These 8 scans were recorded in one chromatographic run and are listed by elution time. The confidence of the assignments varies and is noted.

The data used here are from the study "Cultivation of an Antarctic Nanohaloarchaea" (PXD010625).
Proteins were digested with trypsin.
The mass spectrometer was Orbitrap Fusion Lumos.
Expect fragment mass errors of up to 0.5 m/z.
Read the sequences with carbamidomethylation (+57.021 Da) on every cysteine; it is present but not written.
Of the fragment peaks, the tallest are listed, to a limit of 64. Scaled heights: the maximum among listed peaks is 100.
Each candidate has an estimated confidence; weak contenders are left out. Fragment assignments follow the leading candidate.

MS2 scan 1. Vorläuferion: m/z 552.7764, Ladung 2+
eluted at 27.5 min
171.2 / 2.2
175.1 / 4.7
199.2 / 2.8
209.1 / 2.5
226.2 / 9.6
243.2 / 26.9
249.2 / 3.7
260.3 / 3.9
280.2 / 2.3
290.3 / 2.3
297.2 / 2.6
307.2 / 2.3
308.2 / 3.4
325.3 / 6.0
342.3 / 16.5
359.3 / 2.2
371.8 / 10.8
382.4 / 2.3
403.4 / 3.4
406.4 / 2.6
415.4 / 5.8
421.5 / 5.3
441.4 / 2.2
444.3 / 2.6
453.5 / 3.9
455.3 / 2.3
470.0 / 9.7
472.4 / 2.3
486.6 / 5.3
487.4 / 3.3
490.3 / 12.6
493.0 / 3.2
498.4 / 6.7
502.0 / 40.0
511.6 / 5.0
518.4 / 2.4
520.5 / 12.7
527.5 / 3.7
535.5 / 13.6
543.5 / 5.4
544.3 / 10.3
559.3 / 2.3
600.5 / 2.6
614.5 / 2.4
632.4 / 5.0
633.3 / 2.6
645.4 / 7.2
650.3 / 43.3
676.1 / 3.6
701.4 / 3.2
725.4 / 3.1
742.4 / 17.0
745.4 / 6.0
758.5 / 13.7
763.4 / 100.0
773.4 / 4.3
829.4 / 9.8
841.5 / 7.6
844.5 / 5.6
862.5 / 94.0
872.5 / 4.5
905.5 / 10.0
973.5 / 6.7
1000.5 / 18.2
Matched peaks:
y6 763.4
y7 862.5
y5 650.3
b2 243.2
b3 342.3
y4 490.3
b2-NH3 226.2
y8-NH3 973.5
b3-NH3 325.3
y6-H2O 745.4
y7-H2O 844.5
y5-H2O 632.4
y1 175.1
y3 403.4
y2 290.3
b4 455.3
Suggested sequence: NQVLCSLDR
Est. probability: 0.99
Chemical formula: C44H77N15O16S
Bond coverage: 7 of 8
Observed mass: 1103.538 Da

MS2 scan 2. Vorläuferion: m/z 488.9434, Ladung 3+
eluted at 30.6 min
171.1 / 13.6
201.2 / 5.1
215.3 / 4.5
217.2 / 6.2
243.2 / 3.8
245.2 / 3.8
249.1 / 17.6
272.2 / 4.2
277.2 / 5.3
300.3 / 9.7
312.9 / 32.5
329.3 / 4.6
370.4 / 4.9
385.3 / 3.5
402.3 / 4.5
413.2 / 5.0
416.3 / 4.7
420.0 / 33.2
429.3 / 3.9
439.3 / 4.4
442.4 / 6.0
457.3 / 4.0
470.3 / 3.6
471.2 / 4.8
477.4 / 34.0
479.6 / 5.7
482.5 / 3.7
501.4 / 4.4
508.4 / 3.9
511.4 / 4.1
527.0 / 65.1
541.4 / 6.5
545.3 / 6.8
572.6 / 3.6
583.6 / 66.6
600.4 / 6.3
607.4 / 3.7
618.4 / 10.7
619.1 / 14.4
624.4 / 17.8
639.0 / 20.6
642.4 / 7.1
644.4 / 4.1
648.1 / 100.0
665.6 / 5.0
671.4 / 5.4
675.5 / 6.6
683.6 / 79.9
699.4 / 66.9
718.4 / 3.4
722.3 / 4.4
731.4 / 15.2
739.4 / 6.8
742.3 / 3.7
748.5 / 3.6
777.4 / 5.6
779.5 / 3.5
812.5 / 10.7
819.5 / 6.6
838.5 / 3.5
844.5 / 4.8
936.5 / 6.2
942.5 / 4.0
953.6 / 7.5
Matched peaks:
y11^2 648.1
y12^2 683.6
y10^2 583.6
y9^2 527.0
y8^2 477.4
y7^2 420.0
y5^2 312.9
y11-H2O^2 639.0
y5 624.4
b2 171.1
b3 300.3
y8 953.6
y6 739.4
b4 413.2
y6^2 370.4
y4-NH3 508.4
y5-NH3 607.4
y7 838.5
Suggested sequence: VAELVDVDVPRPR
Est. probability: 0.99
Chemical formula: C64H109N19O20
Bond coverage: 8 of 12
Observed mass: 1463.808 Da

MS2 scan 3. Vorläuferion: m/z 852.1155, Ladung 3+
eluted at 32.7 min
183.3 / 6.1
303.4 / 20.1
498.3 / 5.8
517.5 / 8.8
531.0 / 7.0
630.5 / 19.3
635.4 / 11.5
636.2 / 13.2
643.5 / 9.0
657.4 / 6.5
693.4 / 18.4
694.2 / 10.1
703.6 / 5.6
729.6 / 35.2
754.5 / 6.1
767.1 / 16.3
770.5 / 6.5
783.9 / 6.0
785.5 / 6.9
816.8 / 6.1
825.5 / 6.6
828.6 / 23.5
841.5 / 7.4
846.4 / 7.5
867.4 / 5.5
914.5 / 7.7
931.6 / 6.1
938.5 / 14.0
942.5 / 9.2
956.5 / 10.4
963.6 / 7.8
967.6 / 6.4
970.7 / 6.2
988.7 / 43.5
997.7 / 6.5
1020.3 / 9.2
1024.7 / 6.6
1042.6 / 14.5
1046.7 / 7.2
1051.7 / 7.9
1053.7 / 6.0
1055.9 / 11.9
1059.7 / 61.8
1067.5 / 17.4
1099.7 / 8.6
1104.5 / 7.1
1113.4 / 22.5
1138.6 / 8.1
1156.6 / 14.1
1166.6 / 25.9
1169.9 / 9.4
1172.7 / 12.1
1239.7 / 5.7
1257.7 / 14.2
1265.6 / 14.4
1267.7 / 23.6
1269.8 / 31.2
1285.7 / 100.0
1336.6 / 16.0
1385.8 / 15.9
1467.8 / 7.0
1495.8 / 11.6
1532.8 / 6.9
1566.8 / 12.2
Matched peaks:
b12 1285.7
y9 1059.7
y8 988.7
y6 729.6
y11 1269.8
b12-H2O 1267.7
y7 828.6
y20^2 1113.4
y2 303.4
y5 630.5
b9 1042.6
b11 1156.6
b15 1566.8
y10 1172.7
y19^2 1055.9
b14 1495.8
y11^2 635.4
y21^2 1169.9
y18^2 1020.3
b12^2 643.5
y4 517.5
b10 1099.7
b11-H2O 1138.6
b8 914.5
prec-H2O^3 846.4
y19-H2O^2 1046.7
b7 785.5
b9-H2O 1024.7
y8-H2O 970.7
b15^2 783.9
b5-H2O 498.3
Suggested sequence: ESIDAIREQGGEPIACVVLVDKR
Est. probability: 0.99
Chemical formula: C108H184N32O37S
Bond coverage: 18 of 22
Observed mass: 2553.325 Da

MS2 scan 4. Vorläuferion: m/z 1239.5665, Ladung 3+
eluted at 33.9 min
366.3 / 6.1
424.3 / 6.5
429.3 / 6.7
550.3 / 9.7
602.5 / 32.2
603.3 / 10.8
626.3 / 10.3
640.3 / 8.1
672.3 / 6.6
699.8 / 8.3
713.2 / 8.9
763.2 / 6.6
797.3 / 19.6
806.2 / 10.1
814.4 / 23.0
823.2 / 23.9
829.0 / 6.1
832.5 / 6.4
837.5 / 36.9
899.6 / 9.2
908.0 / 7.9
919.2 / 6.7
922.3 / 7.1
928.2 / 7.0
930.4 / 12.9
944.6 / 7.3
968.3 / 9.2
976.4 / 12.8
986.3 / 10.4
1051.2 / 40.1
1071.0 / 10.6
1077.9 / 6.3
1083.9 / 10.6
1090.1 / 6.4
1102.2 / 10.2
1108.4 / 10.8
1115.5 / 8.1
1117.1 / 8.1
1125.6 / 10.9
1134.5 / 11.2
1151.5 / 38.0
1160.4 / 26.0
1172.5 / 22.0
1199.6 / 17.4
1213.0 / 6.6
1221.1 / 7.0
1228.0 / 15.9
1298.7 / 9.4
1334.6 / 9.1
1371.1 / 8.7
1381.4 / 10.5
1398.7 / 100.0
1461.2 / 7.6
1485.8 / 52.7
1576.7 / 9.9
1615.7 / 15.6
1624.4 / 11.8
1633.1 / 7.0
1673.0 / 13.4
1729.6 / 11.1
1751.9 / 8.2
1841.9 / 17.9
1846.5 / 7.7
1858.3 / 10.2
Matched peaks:
y14 1398.7
y15 1485.8
b18^2 1051.2
y6 602.5
b20^2 or b11 1160.4
y8 814.4
y12 1172.5
b8 797.3
b16-NH3 or y18-NH3 1841.9
b21-H2O^2 1199.6
b15 1673.0
y18^2 or b16^2 930.4
y30-H2O^2 1624.4
b21^3 806.2
y11 1115.5
y30^2 1633.1
a4 424.3
Suggested sequence: NVTHNSSGHILHDLFWQNMSPEGGDEPDGALADR
Est. probability: 0.90
Chemical formula: C158H234N48O55S
Bond coverage: 11 of 33
Observed mass: 3715.678 Da

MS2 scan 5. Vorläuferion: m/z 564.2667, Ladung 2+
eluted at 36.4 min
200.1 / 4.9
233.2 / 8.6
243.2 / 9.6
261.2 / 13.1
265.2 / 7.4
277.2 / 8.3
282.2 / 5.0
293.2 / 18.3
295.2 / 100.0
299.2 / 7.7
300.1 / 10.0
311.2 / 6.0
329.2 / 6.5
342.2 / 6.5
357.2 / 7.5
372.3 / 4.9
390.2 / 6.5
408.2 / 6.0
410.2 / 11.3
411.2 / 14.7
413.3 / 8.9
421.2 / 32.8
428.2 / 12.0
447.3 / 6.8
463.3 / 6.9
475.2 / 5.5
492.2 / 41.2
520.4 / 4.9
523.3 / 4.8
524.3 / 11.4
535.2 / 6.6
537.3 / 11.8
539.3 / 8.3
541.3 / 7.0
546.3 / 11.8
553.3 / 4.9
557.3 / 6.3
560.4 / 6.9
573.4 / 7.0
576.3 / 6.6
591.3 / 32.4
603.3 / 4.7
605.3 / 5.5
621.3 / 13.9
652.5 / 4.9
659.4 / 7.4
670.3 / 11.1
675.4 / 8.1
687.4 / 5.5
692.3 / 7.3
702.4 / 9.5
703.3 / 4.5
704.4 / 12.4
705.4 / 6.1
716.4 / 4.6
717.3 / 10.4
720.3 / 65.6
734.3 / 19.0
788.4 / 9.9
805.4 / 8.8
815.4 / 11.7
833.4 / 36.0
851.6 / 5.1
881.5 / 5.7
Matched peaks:
y2 295.2
b6 720.3
b4 492.2
b7 833.4
b3 421.2
b5 591.3
b2 293.2
y4 537.3
b7-H2O 815.4
b6-H2O 702.4
a7 805.4
y2-H2O 277.2
a2 265.2
a6 692.3
y3-H2O 390.2
y3 408.2
b4-NH3 475.2
Suggested sequence: YEQAVELFE
Est. probability: 0.99
Chemical formula: C52H74N10O18
Bond coverage: 6 of 8
Observed mass: 1126.519 Da

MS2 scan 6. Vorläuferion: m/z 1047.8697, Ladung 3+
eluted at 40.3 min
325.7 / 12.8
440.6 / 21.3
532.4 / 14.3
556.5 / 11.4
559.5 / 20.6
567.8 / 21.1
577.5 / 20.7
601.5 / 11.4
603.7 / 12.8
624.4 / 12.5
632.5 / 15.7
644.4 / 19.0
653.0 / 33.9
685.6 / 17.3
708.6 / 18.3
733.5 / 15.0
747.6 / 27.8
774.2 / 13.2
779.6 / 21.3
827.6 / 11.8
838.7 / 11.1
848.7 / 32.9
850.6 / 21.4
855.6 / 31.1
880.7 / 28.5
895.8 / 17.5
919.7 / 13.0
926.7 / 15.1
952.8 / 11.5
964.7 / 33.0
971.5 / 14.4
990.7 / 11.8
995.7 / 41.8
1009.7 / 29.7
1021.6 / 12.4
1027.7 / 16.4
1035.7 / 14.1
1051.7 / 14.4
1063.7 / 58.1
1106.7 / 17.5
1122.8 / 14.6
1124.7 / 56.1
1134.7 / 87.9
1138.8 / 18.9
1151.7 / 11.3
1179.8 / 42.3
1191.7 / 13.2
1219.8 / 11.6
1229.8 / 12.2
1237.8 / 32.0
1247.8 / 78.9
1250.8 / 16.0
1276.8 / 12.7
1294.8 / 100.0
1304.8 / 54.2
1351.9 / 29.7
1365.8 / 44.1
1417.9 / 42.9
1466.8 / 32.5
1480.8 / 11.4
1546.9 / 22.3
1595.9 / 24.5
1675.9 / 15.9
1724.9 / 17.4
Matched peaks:
y13 1294.8
b13 1134.7
b14 1247.8
b12 1063.7
y11 1124.7
b15 1304.8
y14 1365.8
b16 1417.9
y10 995.7
b15^2 653.0
b11 964.7
y9 848.7
y15 1466.8
y12 1237.8
b22^2 or b32^3 1009.7
b28^2 1351.9
y8 747.6
y16 1595.9
b17 1546.9
b10 850.6
b9 779.6
y6 577.5
b8 708.6
y11-H2O or a13 1106.7
y17 1724.9
b18 1675.9
b12^2 532.4
a12 1035.7
b17^2 774.2
y18^2 919.7
y13-H2O or a15 1276.8
b14^2 624.4
b14-H2O 1229.8
y12-H2O or a14 1219.8
b18^2 838.7
Suggested sequence: GSAGQAVHAANVALGLEETAGLEFTGLHPVGAP
Est. probability: 0.99
Chemical formula: C138H217N39O45
Bond coverage: 20 of 32
Observed mass: 3140.587 Da

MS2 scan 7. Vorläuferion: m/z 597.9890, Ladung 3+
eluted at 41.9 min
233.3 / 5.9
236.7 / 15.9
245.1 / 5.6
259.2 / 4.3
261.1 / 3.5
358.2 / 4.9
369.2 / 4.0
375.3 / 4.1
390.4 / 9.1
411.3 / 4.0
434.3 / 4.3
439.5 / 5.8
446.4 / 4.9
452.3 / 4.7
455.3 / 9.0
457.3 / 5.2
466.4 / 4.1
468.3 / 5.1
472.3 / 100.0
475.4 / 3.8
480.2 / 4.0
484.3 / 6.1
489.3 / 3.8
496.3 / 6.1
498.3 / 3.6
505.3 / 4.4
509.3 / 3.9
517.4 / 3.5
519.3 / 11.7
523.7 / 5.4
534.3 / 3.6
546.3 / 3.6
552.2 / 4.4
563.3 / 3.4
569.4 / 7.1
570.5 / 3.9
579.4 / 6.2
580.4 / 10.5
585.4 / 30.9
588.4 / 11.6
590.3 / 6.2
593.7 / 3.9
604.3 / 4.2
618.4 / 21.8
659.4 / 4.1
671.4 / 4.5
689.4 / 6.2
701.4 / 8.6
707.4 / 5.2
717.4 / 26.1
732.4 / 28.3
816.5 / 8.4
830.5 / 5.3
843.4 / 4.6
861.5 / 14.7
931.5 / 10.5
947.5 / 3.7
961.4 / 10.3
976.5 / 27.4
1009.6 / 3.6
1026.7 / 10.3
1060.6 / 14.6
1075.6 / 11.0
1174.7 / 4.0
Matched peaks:
y4 472.3
y5 585.4
y6 732.4
y8 976.5
b6 717.4
b5 618.4
y4^2 236.7
y7 861.5
b9 1060.6
b4 519.3
y9 1075.6
b8 931.5
y4-NH3 455.3
b7 816.5
a5 590.3
a6 689.4
a2 233.3
b8-H2O^2 457.3
y3-NH3 358.2
b10^2 604.3
b8^2 466.4
y3 375.3
y10 1174.7
b2 261.1
Suggested sequence: FIEEVVVDEFLPTVR
Est. probability: 0.99
Chemical formula: C84H130N18O25
Bond coverage: 10 of 14
Observed mass: 1790.945 Da

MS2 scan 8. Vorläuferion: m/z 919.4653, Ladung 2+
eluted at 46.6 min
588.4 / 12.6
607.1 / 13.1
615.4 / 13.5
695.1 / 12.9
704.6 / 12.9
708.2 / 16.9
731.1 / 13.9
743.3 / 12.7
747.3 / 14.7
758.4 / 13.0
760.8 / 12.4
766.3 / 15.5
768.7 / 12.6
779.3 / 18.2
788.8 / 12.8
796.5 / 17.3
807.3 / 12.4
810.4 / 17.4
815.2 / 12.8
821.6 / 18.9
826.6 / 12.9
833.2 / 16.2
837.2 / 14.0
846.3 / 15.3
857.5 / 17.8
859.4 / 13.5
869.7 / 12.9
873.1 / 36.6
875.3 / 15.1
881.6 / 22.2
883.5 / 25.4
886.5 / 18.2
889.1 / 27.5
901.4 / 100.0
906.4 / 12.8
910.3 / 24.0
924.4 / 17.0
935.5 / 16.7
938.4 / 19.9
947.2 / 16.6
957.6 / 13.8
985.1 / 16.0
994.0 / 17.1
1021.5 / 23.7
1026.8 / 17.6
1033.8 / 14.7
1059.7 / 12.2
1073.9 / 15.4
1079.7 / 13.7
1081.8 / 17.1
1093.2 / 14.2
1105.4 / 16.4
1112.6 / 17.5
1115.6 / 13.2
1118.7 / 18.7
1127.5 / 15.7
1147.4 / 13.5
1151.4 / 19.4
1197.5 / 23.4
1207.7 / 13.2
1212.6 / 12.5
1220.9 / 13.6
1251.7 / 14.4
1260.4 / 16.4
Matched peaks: nothing assigned
Suggested sequence: unknown
Observed mass: 1836.916 Da